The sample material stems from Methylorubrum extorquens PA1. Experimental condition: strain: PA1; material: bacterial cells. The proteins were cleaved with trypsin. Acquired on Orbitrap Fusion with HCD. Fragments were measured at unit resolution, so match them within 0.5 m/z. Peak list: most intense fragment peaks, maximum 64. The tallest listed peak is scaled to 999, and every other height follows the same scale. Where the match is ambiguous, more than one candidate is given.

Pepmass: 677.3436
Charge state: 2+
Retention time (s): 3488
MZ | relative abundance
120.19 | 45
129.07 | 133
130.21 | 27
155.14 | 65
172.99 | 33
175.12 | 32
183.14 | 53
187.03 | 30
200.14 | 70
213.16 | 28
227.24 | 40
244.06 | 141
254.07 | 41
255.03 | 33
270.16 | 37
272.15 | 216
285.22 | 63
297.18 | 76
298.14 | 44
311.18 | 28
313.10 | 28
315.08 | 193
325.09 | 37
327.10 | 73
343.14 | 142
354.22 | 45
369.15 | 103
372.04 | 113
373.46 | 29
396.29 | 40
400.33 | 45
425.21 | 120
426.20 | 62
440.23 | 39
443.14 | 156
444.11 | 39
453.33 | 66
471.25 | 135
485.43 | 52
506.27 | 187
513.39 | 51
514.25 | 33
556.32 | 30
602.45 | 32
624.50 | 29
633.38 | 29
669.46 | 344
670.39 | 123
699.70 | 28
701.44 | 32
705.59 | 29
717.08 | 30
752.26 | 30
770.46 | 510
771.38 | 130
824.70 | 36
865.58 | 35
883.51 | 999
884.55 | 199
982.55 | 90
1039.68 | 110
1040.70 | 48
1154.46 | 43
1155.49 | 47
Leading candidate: AGADGVLTYYAPR - very strong, 99%
Modified residues: none
Chemical formula: C61H92N16O19
Precursor error: +0.1 ppm
Matched intensity: 69%
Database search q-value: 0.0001
Protein's organism: Methylorubrum extorquens
Precursor neutral mass: 1352.673 Da
Stretches of unproven order: A1-G2
Explained peaks: 129.07 b2; 175.12 y1; 200.14 b3; 272.15 y2; 297.18 b4-H2O; 315.08 b4; 343.14 y3; 354.22 b5-H2O; 372.04 b5; 443.14 a6; 453.33 b6-H2O; 471.25 b6; 506.27 y4; 556.32 a7; 669.46 y5; 670.39 y5 iso1; 770.46 y6; 771.38 y6 iso1; 883.51 y7; 884.55 y7 iso1; 982.55 y8; 1039.68 y9; 1040.70 y9 iso1